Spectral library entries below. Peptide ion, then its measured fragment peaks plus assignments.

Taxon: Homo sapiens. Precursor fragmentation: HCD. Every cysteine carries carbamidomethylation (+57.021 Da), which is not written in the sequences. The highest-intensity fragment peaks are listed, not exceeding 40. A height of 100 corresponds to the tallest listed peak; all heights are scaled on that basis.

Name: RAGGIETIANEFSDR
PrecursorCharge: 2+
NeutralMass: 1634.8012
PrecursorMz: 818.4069
mz: [120.081,129.103,136.076,158.092,175.119,228.132,233.165,244.092,360.151,480.256,524.247,537.278,549.314,584.316,634.332,677.374,678.815,685.362,722.359,734.353,756.362,770.448,798.446,809.404,809.896,814.432,838.378,869.473,920.412,929.455,983.530,1052.493,1084.570,1112.570,1147.540,1237.558,1277.603,1444.685,1461.700,1479.706]
abundance: [43,25,15,15,100,12,25,11,10,11,35,50,13,22,13,13,11,13,43,13,10,10,11,18,83,26,10,15,10,12,11,31,13,29,13,23,18,15,52,17]
ann: ["imm(F)",null,null,"y1-NH3","y1","GGI internal",null,"NE internal","y3-NH3",null,"y4",null,null,"b6",null,null,null,"b7",null,null,null,"a8","b8","precursor-H2O^2","precursor-NH3^2",null,"y7","b9",null,null,"b10","y9","a11","b11",null,null,"y11-NH3","b14-NH3","b14","y14"]
ID confidence: 0.99